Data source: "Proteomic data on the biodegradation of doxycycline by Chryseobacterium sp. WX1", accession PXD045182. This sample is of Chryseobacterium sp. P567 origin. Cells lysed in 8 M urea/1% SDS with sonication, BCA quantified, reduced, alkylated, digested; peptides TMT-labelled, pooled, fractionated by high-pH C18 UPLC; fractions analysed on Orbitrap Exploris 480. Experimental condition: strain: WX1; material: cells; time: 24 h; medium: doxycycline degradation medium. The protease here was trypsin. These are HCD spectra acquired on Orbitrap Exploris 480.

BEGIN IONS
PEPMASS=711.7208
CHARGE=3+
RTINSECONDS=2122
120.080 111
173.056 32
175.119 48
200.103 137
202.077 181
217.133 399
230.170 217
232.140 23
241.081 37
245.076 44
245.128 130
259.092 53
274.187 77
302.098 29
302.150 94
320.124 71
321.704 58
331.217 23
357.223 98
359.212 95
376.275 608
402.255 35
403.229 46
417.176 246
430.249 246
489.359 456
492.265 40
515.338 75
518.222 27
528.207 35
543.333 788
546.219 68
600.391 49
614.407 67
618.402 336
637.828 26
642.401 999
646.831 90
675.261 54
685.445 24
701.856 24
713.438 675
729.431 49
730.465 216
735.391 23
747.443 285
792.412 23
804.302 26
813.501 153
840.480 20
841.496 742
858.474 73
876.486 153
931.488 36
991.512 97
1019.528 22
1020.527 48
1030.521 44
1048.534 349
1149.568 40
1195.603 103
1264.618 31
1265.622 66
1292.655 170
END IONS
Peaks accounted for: none made
Plausible peptides: unknown